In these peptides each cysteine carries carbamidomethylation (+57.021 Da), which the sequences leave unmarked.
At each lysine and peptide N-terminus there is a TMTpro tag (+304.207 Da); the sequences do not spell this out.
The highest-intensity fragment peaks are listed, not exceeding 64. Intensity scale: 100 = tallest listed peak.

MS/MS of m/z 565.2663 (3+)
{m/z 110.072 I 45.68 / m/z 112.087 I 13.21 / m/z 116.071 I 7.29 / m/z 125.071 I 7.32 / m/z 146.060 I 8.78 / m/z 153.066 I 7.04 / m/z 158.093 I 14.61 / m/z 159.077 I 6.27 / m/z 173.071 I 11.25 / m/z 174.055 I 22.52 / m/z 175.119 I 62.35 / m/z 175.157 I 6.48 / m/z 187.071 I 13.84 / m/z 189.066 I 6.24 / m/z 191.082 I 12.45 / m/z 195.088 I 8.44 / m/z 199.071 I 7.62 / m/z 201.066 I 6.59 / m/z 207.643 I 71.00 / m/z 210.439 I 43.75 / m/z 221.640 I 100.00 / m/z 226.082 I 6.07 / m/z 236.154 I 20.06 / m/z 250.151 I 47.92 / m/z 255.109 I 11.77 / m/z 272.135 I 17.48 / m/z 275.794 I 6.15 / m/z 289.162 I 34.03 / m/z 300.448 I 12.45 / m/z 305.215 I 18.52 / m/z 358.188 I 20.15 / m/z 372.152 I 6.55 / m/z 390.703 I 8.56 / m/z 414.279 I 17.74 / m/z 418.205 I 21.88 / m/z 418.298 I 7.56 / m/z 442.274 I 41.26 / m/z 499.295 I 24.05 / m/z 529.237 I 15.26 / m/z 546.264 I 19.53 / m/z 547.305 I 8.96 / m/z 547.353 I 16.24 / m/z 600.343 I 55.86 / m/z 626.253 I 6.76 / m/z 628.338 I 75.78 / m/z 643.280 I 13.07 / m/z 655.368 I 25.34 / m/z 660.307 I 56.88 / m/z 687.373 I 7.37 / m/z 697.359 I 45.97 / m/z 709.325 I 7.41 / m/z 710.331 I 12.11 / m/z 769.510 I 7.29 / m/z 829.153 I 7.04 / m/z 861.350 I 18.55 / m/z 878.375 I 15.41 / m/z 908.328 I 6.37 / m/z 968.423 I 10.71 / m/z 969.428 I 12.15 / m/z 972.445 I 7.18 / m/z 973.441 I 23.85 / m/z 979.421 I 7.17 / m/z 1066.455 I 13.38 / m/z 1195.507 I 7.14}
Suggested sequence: HGESTW[+31.9898]NQENR, 90%
PTMs: dioxidation on W6; Formula: C63[13C]7H105N21[15N]2O26; Calculated monoisotopic mass: 1692.7777 Da; Error: -0.4 ppm; Intensity explained: 65%; Cleavages seen: 10 of 10; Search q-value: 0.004; Neutral mass: 1692.777 Da; Stretches of unproven order: none
Peak assignments: 175.119 (y1), 289.162 (y2), 418.205 (y3), 546.264 (y4), 660.307 (y5), 878.375 (y6), 979.421 (y7), 1066.455 (y8), 1195.507 (y9), 442.274 (b1), 221.640 (b1 2+), 499.295 (b2), 250.151 (b2 2+), 628.338 (b3), 358.188 (b4 2+), 158.093 (y1-NH3), 272.135 (y2-NH3), 529.237 (y4-NH3), 643.280 (y5-NH3), 861.350 (y6-NH3), 697.359 (b4-H2O), 414.279 (a1), 600.343 (a3), 159.077 (int(GE-CO)), 187.071 (int(GE)), 372.152 (int(NQE)), 110.072 (immonium H), 112.087 (immonium R-NH3), 305.215 (intact tag)

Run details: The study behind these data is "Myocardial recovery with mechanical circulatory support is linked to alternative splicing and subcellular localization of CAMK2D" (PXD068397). The sample derives from Homo sapiens. The protease here was trypsin. Measured on Q Exactive HF-X. Multiply charged fragments may be listed at their singly charged m/z, since the data were charge-deconvoluted.